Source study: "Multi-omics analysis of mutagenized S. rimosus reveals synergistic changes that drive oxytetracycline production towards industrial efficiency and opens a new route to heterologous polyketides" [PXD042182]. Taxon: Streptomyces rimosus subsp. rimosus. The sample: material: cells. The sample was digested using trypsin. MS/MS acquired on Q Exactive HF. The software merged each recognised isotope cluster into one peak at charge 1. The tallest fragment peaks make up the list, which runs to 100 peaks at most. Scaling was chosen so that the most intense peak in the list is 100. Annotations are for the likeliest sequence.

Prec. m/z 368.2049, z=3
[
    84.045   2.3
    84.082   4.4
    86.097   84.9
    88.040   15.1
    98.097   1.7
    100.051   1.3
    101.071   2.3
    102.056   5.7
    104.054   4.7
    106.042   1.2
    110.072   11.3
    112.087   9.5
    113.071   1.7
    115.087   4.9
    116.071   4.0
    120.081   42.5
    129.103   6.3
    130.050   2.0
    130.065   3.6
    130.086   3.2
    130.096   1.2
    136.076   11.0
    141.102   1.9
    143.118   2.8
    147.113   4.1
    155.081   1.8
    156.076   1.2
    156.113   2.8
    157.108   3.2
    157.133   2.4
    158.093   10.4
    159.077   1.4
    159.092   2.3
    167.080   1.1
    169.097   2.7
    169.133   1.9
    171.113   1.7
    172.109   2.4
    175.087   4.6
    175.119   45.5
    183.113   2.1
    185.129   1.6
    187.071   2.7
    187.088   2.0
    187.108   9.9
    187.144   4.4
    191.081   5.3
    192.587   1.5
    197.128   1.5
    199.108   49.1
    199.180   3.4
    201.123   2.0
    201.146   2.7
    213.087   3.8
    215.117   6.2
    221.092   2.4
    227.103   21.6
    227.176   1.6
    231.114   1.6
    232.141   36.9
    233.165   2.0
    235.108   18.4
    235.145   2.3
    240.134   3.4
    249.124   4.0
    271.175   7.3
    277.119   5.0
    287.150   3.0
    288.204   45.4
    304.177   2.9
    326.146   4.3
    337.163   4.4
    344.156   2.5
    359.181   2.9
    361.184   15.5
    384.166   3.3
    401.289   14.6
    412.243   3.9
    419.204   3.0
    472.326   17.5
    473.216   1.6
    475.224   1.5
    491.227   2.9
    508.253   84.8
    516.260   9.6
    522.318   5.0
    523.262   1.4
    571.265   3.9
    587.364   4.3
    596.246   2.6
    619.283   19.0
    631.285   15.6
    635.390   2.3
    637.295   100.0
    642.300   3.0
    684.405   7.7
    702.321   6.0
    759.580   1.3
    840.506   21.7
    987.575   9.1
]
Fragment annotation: 175.119 [y1+]; 288.204 [y2+]; 401.289 [y3+]; 201.146 [y3++]; 472.326 [y4+]; 684.405 [y6+]; 840.506 [y7+]; 987.575 [y8+]; 419.204 [b3+]; 516.260 [b4+]; 631.285 [b5+]; 702.321 [b6+]; 157.108 [y1-H2O+]; 158.093 [y1-NH3+]; 271.175 [y2-NH3+]; 412.243 [y7-NH3++]; 88.040 [a1+]; 235.108 [a2+]; 157.133 [int AI-CO]; 159.077 [int DA-CO]; 185.129 [int AI]; 187.071 [int DA]; 199.180 [int II-CO]; 213.087 [int PD]; 227.176 [int II]; 304.177 [int FR]; 86.097 [Imm-L/I]; 112.087 [Imm-R-NH3]; 120.081 [Imm-F]
Assignment: DFRPDAIIR (prob. 99%)
Chemical formula: C49H79N15O14 | Monoisotopic mass: 1101.5931 Da | Backbone bonds with an ion: 8 of 8 | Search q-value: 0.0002 | Species: Streptomyces rimosus | Measured neutral mass: 1101.593 Da | Order not shown by the fragments: none